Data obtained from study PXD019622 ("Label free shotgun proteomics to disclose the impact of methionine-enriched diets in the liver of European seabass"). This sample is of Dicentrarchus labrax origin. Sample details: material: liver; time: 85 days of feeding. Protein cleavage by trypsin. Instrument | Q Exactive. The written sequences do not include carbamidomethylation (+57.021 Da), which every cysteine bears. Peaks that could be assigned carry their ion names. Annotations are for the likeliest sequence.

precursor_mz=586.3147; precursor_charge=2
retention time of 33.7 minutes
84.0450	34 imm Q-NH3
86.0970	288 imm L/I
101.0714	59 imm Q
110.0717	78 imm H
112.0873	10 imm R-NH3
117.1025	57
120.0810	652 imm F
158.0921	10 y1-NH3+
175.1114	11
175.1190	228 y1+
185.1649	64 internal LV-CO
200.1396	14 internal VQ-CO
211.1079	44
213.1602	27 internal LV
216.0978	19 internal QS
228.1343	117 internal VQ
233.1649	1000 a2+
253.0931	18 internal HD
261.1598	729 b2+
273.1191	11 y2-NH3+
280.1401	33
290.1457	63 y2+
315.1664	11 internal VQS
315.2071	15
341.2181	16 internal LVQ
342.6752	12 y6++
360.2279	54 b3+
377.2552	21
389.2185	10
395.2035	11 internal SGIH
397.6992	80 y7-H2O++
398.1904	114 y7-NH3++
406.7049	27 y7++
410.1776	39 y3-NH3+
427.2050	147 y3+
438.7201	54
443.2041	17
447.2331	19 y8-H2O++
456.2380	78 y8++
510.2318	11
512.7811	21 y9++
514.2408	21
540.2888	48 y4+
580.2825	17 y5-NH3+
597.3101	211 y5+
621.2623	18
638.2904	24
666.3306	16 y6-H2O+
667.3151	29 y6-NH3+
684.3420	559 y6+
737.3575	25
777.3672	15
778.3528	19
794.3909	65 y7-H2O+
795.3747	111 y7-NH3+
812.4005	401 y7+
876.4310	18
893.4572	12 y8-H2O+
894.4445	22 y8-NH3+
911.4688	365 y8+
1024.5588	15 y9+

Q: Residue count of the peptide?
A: Peptide length = 10 residues.

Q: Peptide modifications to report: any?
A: Modifications to report: none.

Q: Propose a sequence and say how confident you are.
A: FLVQSGIHDR
Conf.: very strong, 99%

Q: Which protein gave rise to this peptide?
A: Succinate-semialdehyde dehydrogenase (A0A8P4G5P1), residues 338 to 347 (other genes whose proteins hold it: 4).

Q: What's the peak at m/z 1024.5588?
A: Peak at m/z 1024.5588, assigned y9+: the last 9 residues (LVQSGIHDR), charge 1+.